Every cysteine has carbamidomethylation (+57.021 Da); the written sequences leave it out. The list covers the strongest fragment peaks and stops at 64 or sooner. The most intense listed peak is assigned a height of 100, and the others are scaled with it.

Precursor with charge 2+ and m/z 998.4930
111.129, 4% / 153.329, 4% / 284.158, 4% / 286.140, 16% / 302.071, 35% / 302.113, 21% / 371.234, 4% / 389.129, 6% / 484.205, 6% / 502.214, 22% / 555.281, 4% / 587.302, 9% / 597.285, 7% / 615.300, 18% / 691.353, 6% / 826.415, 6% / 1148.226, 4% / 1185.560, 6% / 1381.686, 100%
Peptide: TDIDGLPVTEETGLSFSSK [0.90]
PTMs: none
Theoretical neutral mass: 1994.9684 Da
Bonds covered: 5 of 18
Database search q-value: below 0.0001
Peak labels: 1381.686 = y13, 502.214 = b5, 615.300 = b6, 286.140 = internal IDG, 587.302 = a6, 597.285 = b6-H2O, 1185.560 = y11, 484.205 = b5-H2O, 691.353 = y13 2+, 826.415 = y8, 555.281 = y5

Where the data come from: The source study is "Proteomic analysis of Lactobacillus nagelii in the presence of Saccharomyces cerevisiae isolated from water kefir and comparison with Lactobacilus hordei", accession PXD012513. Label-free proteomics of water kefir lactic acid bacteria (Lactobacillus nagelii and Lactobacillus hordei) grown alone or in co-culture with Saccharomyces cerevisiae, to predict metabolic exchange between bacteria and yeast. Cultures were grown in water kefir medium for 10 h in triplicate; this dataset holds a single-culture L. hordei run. Recorded for this sample: organism: Liquorilactobacillus hordei; strain: TMW 1.1822; material: whole culture cells; treatment: none (single culture); time: 10 hour; medium: water kefir medium. The proteins had been digested by trypsin. Run on Q Exactive HF, fragmented with HCD.